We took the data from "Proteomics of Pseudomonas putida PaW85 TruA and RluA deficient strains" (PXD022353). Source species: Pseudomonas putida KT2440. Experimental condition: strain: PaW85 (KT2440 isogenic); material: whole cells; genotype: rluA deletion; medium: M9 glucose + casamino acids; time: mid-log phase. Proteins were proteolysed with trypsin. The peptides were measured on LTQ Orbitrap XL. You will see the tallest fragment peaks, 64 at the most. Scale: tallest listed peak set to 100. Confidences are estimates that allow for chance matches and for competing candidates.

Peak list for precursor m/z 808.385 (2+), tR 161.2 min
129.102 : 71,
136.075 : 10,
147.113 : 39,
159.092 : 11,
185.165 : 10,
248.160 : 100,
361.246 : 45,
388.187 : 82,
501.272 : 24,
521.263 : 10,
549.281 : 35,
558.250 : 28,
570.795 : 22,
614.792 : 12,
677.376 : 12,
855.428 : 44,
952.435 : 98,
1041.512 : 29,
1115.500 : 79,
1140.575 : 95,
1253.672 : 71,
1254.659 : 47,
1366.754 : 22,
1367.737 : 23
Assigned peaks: 952.435 y8, 388.187 b3, 1115.500 y9, 549.281 y5, 558.250 y9++, 501.272 b4, 614.792 y10++, 677.376 y6, 136.075 immonium Y
Best hit: (-17.03)-QYLLYC(+57.02)DKGVMSR
ID confidence: probable, 90%
Molecular formula: C71H110N18O21S2
Theoretical neutral mass: 1614.7534 Da
Share of listed intensity explained: 37%
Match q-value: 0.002
Precursor neutral mass: 1614.755 Da